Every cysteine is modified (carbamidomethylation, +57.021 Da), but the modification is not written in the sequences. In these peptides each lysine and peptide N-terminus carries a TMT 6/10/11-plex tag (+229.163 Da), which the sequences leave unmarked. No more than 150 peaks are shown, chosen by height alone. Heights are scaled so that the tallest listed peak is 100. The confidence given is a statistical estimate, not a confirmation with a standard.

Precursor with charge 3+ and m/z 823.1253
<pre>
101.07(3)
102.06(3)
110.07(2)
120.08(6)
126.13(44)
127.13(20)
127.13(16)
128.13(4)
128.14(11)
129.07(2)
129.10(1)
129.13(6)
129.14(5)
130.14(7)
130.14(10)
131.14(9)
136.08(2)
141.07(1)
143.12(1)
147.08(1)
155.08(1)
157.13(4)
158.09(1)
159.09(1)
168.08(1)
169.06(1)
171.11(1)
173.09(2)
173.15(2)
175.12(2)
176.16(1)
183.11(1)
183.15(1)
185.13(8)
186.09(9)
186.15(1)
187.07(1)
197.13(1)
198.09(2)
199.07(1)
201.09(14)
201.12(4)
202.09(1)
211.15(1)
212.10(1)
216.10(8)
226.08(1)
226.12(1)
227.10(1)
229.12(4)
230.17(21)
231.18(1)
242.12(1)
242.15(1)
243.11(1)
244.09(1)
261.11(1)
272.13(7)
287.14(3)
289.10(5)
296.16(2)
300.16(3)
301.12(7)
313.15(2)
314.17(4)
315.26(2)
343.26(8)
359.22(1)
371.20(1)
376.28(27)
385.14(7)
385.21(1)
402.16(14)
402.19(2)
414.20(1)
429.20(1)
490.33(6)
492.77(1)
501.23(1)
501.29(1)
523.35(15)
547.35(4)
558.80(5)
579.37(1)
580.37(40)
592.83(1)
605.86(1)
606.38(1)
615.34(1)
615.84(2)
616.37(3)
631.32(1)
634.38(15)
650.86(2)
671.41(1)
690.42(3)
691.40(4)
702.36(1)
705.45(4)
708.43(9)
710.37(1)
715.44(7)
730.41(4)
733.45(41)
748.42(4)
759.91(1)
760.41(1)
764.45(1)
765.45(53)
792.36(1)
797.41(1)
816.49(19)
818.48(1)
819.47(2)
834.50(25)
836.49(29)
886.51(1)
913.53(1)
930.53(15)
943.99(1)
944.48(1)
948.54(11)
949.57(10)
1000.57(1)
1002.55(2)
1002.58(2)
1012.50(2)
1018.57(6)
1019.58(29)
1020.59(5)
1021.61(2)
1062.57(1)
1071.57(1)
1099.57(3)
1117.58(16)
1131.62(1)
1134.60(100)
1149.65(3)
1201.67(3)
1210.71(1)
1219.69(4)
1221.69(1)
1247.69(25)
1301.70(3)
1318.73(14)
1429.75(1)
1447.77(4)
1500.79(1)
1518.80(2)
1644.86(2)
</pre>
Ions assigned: 376.28 y1, 523.35 y2, 580.37 y3, 708.43 y4, 765.45 y5, 836.49 y6, 949.57 y7, 1149.65 y9, 343.26 b1, 490.33 b2, 547.35 b3, 634.38 b4, 733.45 b5, 834.50 b6, 948.54 b7, 1019.58 b8, 1134.60 b9, 1247.69 b10, 1318.73 b11, 1447.77 b12, 1518.80 b13, 690.42 y4-H2O, 691.40 y4-NH3, 748.42 y5-NH3, 819.47 y6-NH3, 616.37 b4-H2O, 715.44 b5-H2O, 816.49 b6-H2O, 930.53 b7-H2O, 1002.55 b8-NH3, 1117.58 b9-NH3, 1301.70 b11-NH3, 1429.75 b12-H2O, 1500.79 b13-H2O, 315.26 a1, 606.38 a4, 705.45 a5, 1219.69 a10, 129.07 internal AG, 157.13 internal IA-CO, 158.09 internal NA-CO, 173.09 internal AE-CO, 183.11 internal VT-H2O, 185.13 internal IA, 186.09 internal NA, 187.07 internal AD, 198.09 internal TN-H2O, 201.09 internal AE, 201.12 internal VT, 216.10 internal TN, 229.12 internal DI, 242.15 internal LAG, 243.11 internal GQG, 272.13 internal AEA, 287.14 internal TNA, 296.16 internal IAE-H2O, 300.16 internal ADI, 301.12 internal NAD, 314.17 internal IAE, 371.20 internal ADIA, 385.21 internal IAEA, 402.16 internal TNAD, 414.20 internal NADI, 429.20 internal DIAE, 101.07 Imm-Q, 102.06 Imm-E, 120.08 Imm-F, 230.17 cleaved tag, 126.13 reporter, 127.13 reporter, 127.13 reporter, 128.13 reporter, 128.14 reporter, 129.13 reporter, 129.14 reporter, 130.14 reporter, 130.14 reporter, 131.14 reporter, 202.09 internal AE 13C, 231.18 cleaved tag 13C, 1020.59 b8 13C
Candidate: LFGSVTNADIAEALAGQGFK [0.99]
Calculated mass: 2466.3524 Da; Mass error: +0.7 ppm; Organism: Cupriavidus necator; Residues whose order the peaks leave open: none

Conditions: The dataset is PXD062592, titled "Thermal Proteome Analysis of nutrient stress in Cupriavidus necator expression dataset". The biological source of the sample is Cupriavidus necator H16. The sample: strain: H16; material: cells. Digestion of the proteins employed trypsin. Spectrometer: Q Exactive. Multiply charged fragments may be listed at their singly charged m/z, since the data were charge-deconvoluted.